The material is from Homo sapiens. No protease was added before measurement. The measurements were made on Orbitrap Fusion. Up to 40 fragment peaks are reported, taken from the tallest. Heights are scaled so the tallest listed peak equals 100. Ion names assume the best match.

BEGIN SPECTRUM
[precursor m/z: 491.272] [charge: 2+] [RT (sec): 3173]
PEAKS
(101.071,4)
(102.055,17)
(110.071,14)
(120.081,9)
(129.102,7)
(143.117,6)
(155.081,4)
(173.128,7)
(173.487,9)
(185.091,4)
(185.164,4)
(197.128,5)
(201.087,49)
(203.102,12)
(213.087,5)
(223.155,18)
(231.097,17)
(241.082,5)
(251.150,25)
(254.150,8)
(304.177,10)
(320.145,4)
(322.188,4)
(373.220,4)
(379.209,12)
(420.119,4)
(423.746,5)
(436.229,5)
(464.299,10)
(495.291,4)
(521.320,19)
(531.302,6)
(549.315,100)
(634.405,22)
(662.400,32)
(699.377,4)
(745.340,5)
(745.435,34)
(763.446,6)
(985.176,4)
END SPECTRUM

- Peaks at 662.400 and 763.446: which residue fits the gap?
  Gap of 101.046 observed, consistent with residue mass 101.048 for threonine (T).

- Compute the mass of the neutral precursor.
  The neutral mass is 980.529 Da, from (m/z − 1.00728) × 2.

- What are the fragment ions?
  - y3, 320.145
- b2, 251.150
- b3, 322.188
- b4, 379.209
- b6, 549.315
- b7, 662.400
- b8, 763.446
- y2-H2O, 201.087
- b3-H2O, 304.177
- b6-H2O, 531.302
- b8-H2O, 745.435
- b8-H2O(2+), 373.220
- a2, 223.155
- a6, 521.320
- a7, 634.405
- internal TE-CO, 203.102
- internal TE-H2O, 213.087
- internal TE, 231.097
- E immonium, 102.055
- H immonium, 110.071

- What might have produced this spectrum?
  HLAGLGLTEA
Probability: 98%